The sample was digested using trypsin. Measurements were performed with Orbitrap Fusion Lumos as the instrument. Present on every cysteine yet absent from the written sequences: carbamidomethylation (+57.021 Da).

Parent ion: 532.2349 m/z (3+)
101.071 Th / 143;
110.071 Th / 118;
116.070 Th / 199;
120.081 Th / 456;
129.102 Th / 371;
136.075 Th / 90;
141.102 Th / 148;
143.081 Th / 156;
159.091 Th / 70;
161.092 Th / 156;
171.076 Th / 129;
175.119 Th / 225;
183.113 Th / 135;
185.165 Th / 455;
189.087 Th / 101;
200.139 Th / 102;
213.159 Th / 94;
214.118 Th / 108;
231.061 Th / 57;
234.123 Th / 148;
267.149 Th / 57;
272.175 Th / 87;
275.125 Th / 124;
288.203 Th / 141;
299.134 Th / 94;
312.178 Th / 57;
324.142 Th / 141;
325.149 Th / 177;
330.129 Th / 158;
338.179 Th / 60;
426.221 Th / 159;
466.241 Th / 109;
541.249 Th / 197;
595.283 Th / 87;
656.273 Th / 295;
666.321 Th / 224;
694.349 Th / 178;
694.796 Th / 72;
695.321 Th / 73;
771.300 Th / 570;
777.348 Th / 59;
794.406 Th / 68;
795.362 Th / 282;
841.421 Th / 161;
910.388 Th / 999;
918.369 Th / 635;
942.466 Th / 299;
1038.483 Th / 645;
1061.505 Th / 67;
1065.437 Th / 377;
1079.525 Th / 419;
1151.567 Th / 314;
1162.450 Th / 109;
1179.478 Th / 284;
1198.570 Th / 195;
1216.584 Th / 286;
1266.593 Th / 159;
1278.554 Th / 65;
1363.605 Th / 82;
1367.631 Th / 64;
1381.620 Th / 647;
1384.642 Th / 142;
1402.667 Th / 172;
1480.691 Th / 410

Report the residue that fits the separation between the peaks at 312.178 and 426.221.
A residue mass of 114.043, that of asparagine (N), matches the observed gap of 114.043.

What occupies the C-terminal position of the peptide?
Arginine (R).

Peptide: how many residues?
Number of residues: 13.

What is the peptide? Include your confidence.
#1 STQVNFFDDDNHR (confidence 99%)

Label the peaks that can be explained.
918.369: y(7); 771.300: y(6); 120.081: imm F; 1065.437: y(8); 656.273: y(5); 1179.478: y(9); 175.119: y(1); 541.249: y(4); 426.221: y(3); 161.092: a(2); 101.071: imm Q; 171.076: b(2)-H2O; 110.071: imm H; 1162.450: y(9)-NH3; 189.087: b(2); 299.134: b(3)-H2O; 694.796: y(11)-H2O 2+; 1278.554: y(10); 312.178: y(2)

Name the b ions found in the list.
b2.

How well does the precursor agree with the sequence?
Computed m/z 532.2342, giving +1.3 ppm error.